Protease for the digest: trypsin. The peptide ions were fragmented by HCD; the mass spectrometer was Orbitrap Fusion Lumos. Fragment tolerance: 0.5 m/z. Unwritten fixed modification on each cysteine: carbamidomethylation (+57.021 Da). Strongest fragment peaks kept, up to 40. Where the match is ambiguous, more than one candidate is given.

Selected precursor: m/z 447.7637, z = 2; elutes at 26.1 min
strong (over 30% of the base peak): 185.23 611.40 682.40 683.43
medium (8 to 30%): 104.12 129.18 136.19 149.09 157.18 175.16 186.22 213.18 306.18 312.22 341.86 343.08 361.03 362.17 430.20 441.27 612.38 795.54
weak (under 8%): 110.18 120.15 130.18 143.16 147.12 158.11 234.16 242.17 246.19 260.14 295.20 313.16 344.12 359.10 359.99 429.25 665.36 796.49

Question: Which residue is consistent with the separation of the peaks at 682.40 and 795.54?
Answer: The distance between the peaks is 113.14, which fits the residue mass of leucine or isoleucine (L/I), 113.08.

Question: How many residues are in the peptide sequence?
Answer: 8 residues long.

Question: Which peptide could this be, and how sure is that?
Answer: VLAGIEHR (99%)

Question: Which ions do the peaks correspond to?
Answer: Imm-H (110.18), y1-H2O (157.18), y1 (175.16), a2 (185.23), b2 (213.18), y2-NH3 (295.20), y5++ (306.18), y2 (312.22), y6++ (341.86), b7++ (361.03), y3 (441.27), y5 (611.40), y5 M+1 (612.38), y6-NH3 (665.36), y6 (682.40), y6 M+1 (683.43), y7 (795.54), y7 M+1 (796.49)

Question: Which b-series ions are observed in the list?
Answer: b2 and b7.

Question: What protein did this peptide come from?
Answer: ATP-dependent zinc metallopeptidase, putative (Tb04.1D20.320, Q57Y25), residues 674 to 681.